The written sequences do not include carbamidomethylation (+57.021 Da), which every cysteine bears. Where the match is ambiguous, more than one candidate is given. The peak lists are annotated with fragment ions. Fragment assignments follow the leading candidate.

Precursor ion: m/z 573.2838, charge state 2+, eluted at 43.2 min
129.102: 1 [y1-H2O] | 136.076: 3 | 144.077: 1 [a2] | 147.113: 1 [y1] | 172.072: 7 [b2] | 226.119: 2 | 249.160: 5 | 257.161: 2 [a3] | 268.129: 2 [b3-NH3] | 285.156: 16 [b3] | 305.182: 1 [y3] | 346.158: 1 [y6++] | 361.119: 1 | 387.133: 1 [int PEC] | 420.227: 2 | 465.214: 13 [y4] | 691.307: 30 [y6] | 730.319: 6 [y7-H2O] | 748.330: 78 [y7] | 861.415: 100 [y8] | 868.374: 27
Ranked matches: {"NGILGPECGTK": "99%"}
PTMs: only the fixed ones | Calculated mass: 1144.5547 Da | Error: -1.4 ppm | Protein match: Protein-glutamine gamma-glutamyltransferase 2 (TGM2, P21980) | Residues: 517-527 | Species: Homo sapiens | Order taken from the database: N1-G2, P6-E7, G9-T10

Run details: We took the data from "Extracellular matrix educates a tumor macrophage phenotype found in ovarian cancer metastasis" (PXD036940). The analysed material came from Homo sapiens. Conditions of this sample: clinical group: ovarian cancer metastasis; extract: ECM enrichment, urea solubilization, trypsin digest. Protease for the digest: trypsin. Acquisition was done on Q Exactive.